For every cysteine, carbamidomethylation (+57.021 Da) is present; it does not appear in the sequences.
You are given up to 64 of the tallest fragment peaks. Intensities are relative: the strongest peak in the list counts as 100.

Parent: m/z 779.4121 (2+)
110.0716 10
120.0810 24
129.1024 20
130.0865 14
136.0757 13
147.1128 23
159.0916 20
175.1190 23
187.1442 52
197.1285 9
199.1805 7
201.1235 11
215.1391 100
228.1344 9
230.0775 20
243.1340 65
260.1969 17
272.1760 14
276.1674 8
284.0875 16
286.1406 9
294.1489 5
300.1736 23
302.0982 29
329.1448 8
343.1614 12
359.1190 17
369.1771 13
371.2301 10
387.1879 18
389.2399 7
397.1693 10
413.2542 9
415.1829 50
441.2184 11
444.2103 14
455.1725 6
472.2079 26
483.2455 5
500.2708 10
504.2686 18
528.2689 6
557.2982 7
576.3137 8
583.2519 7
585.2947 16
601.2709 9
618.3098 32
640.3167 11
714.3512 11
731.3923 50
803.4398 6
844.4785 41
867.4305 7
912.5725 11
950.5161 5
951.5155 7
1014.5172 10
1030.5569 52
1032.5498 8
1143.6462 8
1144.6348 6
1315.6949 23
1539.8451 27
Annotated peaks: [(147.1128, "y1 +K"), (260.1969, "y2 +I"), (389.2399, "y3 +E"), (504.2686, "y4 +D"), (618.3098, "y5 +N"), (731.3923, "y6 +L"), (844.4785, "y7 +L"), (1030.5569, "y8 +W"), (1143.6462, "y9 +I"), (1315.6949, "y11 +GD"), (243.1340, "b2 +IE"), (415.1829, "b4 +GD"), (528.2689, "b5 +I"), (714.3512, "b6 +W"), (129.1024, "y1-H2O"), (130.0865, "y1-NH3"), (371.2301, "y3-H2O"), (397.1693, "b4-H2O"), (215.1391, "a2"), (387.1879, "a4"), (500.2708, "a5"), (228.1344, "int LN"), (230.0775, "int ND"), (272.1760, "int IW-CO"), (284.0875, "int EGD-H2O"), (286.1406, "int GDI"), (300.1736, "int IW"), (302.0982, "int EGD"), (343.1614, "int LND"), (359.1190, "int NDE"), (413.2542, "int IWL"), (472.2079, "int LNDE"), (159.0916, "imm(W)")]
Putative peptide: IEGDIWLLNDEIK
Conf.: 99%
Modified residues: none
Elemental formula: C71H112N16O23
Explained intensity: 69%
Backbone bonds with an ion: 10 of 12
Measured neutral mass: 1556.810 Da

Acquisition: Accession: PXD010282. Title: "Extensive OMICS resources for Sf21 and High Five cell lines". Species in the dataset: Spodoptera frugiperda and Trichoplusia ni. Enzyme: trypsin. Charge deconvolution was applied to those fragments whose charge was readable.